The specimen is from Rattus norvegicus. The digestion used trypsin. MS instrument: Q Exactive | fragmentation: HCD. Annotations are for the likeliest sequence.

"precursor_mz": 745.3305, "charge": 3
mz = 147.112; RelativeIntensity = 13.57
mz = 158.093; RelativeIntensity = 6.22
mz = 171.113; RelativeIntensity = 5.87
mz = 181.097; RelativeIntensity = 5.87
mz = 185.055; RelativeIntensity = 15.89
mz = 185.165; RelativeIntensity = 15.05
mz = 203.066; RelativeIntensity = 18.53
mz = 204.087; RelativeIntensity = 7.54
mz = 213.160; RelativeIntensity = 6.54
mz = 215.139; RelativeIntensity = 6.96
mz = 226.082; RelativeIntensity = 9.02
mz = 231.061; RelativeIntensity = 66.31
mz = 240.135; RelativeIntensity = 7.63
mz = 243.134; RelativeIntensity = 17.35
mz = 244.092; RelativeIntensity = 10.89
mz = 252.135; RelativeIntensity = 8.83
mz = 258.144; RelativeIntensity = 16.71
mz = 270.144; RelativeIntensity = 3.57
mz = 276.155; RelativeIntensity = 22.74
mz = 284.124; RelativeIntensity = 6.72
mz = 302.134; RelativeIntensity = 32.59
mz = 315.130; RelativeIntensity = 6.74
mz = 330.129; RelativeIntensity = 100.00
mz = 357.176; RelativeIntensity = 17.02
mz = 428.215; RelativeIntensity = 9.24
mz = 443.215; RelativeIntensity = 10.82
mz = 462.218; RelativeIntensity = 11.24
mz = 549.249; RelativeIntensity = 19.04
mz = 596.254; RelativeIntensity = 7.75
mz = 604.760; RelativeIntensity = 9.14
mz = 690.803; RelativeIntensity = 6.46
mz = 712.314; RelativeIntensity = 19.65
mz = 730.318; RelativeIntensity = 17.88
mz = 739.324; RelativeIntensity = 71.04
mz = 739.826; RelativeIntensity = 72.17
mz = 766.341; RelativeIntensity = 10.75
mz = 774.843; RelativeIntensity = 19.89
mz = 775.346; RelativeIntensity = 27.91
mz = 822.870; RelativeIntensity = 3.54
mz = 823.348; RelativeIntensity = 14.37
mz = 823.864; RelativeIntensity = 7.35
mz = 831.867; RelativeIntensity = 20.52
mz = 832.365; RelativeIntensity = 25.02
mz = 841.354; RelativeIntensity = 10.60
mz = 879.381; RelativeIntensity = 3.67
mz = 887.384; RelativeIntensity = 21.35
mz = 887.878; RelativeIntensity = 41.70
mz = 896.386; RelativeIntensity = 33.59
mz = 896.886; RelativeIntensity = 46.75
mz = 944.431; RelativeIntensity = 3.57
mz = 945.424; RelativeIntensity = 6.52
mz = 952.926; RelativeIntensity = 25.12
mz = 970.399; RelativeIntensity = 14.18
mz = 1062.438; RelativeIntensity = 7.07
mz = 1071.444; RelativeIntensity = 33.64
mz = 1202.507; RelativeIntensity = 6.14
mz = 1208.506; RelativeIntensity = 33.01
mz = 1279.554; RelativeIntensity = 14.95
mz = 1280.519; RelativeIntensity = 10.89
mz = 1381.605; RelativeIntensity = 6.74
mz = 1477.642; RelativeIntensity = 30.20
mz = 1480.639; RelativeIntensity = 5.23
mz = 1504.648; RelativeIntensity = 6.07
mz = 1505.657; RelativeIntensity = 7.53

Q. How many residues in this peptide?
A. 20 residues.

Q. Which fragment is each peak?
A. {"y_1": 147.11, "internal VI-CO": 185.17, "a_2": 203.07, "internal VI": 213.16, "internal IE-CO": 215.14, "internal EN-H2O": 226.08, "b_2": 231.06, "internal IE": 243.13, "internal EN": 244.09, "internal APT-H2O": 252.14, "y_2-H2O": 258.14, "internal APT": 270.14, "y_2": 276.16, "a_3": 302.13, "internal ENA": 315.13, "b_3": 330.13, "internal IEN": 357.18, "internal IENA": 428.22, "b_4": 443.22, "y_4": 462.22, "y_5": 549.25, "y_10++": 604.76, "y_12++": 690.80, "y_6": 712.31, "y_13-H2O++": 730.32, "y_13++": 739.32, "y_13++ isotope": 739.83, "y_14++": 774.84, "y_14++ isotope": 775.35, "y_7-H2O": 823.35, "y_15++": 831.87, "y_15++ isotope": 832.37, "y_7": 841.35, "y_16-H2O++": 887.38, "y_16-NH3++": 887.88, "y_16++": 896.39, "y_16++ isotope": 896.89, "y_17++": 952.93, "y_8": 970.40, "y_9": 1071.44, "y_10": 1208.51, "y_11": 1279.55, "y_13": 1477.64, "b_14-H2O": 1504.65, "b_14-H2O isotope": 1505.66}

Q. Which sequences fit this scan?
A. DDVIENAPTAHTEEYSGEEK 0.99

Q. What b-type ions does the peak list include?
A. b2, b3 and b4.

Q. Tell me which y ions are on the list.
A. y1, y2, y4, y5, y6, y7, y8, y9, y10, y11, y12, y13, y14, y15, y16 and y17.

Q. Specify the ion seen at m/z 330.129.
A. Peak at m/z 330.129, assigned b_3: the first 3 residues (DDV), charge 1+.

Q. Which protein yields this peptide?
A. Protein arginine N-methyltransferase 5 (Prmt5, A6KGU5), residues 165 to 184 (other genes whose proteins hold it: 1).